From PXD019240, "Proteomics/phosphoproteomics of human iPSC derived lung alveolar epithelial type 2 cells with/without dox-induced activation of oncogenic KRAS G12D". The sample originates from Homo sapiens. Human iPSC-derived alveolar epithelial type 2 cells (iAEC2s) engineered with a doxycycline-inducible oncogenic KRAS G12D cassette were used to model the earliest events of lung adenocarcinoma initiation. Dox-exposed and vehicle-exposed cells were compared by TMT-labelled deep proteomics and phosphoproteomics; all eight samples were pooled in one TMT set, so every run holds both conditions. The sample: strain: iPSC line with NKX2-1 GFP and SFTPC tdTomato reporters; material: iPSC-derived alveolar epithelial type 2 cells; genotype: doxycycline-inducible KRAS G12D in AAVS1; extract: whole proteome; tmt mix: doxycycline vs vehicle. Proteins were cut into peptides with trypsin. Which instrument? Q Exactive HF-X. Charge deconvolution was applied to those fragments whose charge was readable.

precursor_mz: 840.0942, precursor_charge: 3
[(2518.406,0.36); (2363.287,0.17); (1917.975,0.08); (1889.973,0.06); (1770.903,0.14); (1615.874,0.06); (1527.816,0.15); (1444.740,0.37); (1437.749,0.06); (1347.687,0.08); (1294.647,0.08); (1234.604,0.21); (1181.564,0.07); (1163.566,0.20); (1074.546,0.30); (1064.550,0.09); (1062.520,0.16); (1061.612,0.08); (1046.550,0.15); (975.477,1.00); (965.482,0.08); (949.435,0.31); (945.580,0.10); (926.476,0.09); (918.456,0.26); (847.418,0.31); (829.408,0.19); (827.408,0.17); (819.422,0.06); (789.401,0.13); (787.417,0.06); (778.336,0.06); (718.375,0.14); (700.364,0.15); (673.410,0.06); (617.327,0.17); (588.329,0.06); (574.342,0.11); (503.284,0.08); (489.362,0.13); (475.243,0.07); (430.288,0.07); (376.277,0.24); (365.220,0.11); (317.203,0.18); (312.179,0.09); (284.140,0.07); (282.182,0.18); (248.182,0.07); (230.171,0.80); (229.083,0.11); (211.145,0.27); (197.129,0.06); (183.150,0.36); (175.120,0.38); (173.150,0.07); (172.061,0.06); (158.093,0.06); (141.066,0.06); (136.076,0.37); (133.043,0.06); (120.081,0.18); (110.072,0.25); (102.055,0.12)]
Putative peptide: [TMT6plex]-SWNTEAGVPLATLC[Carbamidomethyl]SNLYHR (99%)
Modifications: a TMT 6/10/11-plex tag on the N-terminus and carbamidomethylation on C14; Elemental formula: C108[13C]4H173N30[15N]O33S; Calculated monoisotopic mass: 2517.2637 Da; Organism: Homo sapiens
Fragment ions:
[(2518.406,0.36) <unassigned>; (2363.287,0.17) <unassigned>; (1917.975,0.08) <unassigned>; (1889.973,0.06) <unassigned>; (1770.903,0.14) <unassigned>; (1615.874,0.06) <unassigned>; (1527.816,0.15) <unassigned>; (1444.740,0.37) <y_12>; (1437.749,0.06) <unassigned>; (1347.687,0.08) <y_11>; (1294.647,0.08) <unassigned>; (1234.604,0.21) <y_10>; (1181.564,0.07) <unassigned>; (1163.566,0.20) <y_9>; (1074.546,0.30) <b_8>; (1064.550,0.09) <unassigned>; (1062.520,0.16) <y_8>; (1061.612,0.08) <unassigned>; (1046.550,0.15) <a_8>; (975.477,1.00) <b_7>; (965.482,0.08) <unassigned>; (949.435,0.31) <y_7>; (945.580,0.10) <unassigned>; (926.476,0.09) <unassigned>; (918.456,0.26) <b_6>; (847.418,0.31) <b_5>; (829.408,0.19) <b_5-18>; (827.408,0.17) <unassigned>; (819.422,0.06) <a_5>; (789.401,0.13) <y_6>; (787.417,0.06) <unassigned>; (778.336,0.06) <unassigned>; (718.375,0.14) <b_4>; (700.364,0.15) <b_4-18>; (673.410,0.06) <unassigned>; (617.327,0.17) <b_3>; (588.329,0.06) <y_4>; (574.342,0.11) <unassigned>; (503.284,0.08) <b_2>; (489.362,0.13) <unassigned>; (475.243,0.07) <y_3>; (430.288,0.07) <unassigned>; (376.277,0.24) <unassigned>; (365.220,0.11) <unassigned>; (317.203,0.18) <b_1>; (312.179,0.09) <y_2>; (284.140,0.07) <unassigned>; (282.182,0.18) <internal PLA>; (248.182,0.07) <unassigned>; (230.171,0.80) <tag ion>; (229.083,0.11) <unassigned>; (211.145,0.27) <internal PL>; (197.129,0.06) <internal VP>; (183.150,0.36) <internal PL-28>; (175.120,0.38) <y_1>; (173.150,0.07) <unassigned>; (172.061,0.06) <unassigned>; (158.093,0.06) <y_1-17>; (141.066,0.06) <unassigned>; (136.076,0.37) <Y immonium>; (133.043,0.06) <C(cam) immonium>; (120.081,0.18) <unassigned>; (110.072,0.25) <H immonium>; (102.055,0.12) <E immonium>]